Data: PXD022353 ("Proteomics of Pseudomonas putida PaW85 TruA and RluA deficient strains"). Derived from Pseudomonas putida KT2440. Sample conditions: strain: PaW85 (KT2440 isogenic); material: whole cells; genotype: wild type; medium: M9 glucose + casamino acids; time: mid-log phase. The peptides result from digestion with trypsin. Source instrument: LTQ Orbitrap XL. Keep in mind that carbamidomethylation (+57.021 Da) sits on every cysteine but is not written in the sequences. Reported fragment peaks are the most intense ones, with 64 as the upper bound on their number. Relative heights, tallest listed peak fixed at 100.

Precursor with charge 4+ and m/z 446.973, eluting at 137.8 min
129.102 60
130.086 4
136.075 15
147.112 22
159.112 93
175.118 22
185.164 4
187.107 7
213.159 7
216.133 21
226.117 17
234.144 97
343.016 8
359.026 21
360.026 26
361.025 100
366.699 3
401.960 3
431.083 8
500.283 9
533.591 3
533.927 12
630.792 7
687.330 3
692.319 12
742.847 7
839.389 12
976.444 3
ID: SVPQLHFHFDESVSR
P(correct): 99%
PTMs: none
Chemical formula: C80H117N23O24
Theoretical neutral mass: 1783.8642 Da
Backbone bonds with an ion: 7 of 14
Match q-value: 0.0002
Species: Pseudomonas putida
Order not shown by the fragments: S1-V2, P3-Q4, H6-F7, D10-S14
Labelled peaks: {"a2": 159.112, "y1": 175.118, "b2": 187.107, "y13^3+": 533.591, "y10^2+": 630.792, "y11^2+": 687.330, "y6": 692.319, "y12-NH3^2+": 742.847, "y7": 839.389, "y8": 976.444}